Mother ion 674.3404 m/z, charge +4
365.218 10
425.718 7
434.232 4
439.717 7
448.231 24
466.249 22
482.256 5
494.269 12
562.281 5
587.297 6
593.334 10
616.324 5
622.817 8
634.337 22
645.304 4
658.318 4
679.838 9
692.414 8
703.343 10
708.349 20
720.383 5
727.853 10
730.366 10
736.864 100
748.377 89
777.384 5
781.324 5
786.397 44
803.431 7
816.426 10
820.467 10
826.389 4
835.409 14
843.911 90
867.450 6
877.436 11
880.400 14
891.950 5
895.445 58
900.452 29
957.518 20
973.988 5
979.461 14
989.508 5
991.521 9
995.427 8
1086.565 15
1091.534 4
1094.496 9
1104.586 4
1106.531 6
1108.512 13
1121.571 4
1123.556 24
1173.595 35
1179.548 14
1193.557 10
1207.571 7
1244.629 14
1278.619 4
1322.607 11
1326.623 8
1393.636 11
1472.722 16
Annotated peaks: 365.218 y3, 494.269 y4, 593.334 y5, 820.467 y7, 957.518 y8, 1086.565 y9, 1173.595 y10, 587.297 y10++, 1244.629 y11, 622.817 y11++, 679.838 y12++, 708.349 y13++, 1472.722 y14, 736.864 y14++, 786.397 y15++, 843.911 y16++, 900.452 y17++, 973.988 y18++, 466.249 b5, 634.337 b7, 748.377 b8, 895.445 b9, 448.231 b9++, 1123.556 b11, 562.281 b11++, 777.384 b23+++, 803.431 y7-NH3, 727.853 y14-H2O++, 835.409 y16-NH3++, 891.950 y17-NH3++, 616.324 b7-H2O, 730.366 b8-H2O, 877.436 b9-H2O, 439.717 b9-NH3++, 1106.531 b11-NH3, 720.383 a8, 867.450 a9, 658.318 internal PANFLD
Assignment: LHGGTPANFLDVGGNASEHQVVEAFK
P(correct): 0.99
Theoretical neutral mass: 2693.3198 Da
Error: +4.7 ppm
Bond coverage: 17 of 25
Neutral mass: 2693.332 Da

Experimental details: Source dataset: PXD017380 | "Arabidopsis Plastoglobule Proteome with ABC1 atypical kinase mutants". Species of origin: Arabidopsis thaliana. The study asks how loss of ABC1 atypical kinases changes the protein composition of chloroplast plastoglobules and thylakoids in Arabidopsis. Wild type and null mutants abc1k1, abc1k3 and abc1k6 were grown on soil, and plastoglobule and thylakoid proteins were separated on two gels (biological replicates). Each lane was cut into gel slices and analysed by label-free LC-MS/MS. Recorded for this sample: strain: Col-0; time: 2.5 weeks growth; medium: soil, 16 hour photoperiod. Cleaved with trypsin. The peptides were measured on Q Exactive.